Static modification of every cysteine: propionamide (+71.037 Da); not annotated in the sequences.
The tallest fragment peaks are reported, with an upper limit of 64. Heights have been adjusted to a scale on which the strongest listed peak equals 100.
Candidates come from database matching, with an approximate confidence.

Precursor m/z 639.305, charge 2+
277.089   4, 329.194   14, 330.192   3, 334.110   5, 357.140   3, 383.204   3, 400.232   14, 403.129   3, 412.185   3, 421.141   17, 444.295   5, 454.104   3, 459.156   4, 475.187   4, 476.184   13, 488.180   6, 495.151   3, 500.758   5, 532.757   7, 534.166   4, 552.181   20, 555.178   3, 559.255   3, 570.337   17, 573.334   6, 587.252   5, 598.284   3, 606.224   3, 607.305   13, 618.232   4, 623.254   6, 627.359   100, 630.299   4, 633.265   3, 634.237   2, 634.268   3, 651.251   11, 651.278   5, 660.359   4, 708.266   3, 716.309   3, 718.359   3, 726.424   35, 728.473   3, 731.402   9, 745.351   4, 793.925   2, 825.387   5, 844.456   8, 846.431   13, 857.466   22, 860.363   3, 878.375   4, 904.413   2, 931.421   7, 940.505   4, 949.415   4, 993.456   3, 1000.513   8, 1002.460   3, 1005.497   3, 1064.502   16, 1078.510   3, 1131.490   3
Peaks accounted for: y3+ +PGR = 329.194, y4+ +A = 400.232, y6+ +GL = 570.337, y7+ +G = 627.359, y8+ +V = 726.424, y9+ +M = 857.466, b4+ = 421.141, b5+ +M = 552.181, b6+ +V = 651.251, b7+ +G = 708.266, b9+ +GL = 878.375, b10+ +A = 949.415, y4-NH3+ = 383.204, y10-CH4SO+ = 940.505, b4-CH4SO+ = 357.140, b4-H2O+ = 403.129, b5-CH4SO+ = 488.180, b5-H2O+ = 534.166, b6-CH4SO+ = 587.252, b9-H2O+ = 860.363, a6+ = 623.254, parent-CH4SO++ = 607.305, parent-H2O++ = 630.299, internal-GEM(ox) = 334.110
Plausible peptides:
1. SGEM(ox)MVGGLAPGR: 0.99
Modified residues: oxidation on M4; Elemental formula: C51H88N16O18S2; Theoretical neutral mass: 1276.5904 Da; Matched intensity: 63%; Cleavages seen: 6 of 12; Source protein: Glial fibrillary acidic protein (GFAP, P14136); Protein positions: 17-29; Organism: Homo sapiens

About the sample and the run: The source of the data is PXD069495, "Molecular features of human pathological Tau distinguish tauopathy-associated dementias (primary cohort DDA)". Source organism: Homo sapiens. Sample conditions: material: cerebral cortex; clinical group: Alzheimer disease; extract: sarkosyl-insoluble fraction. Proteolysis was carried out with trypsin. The instrument used was timsTOF Pro.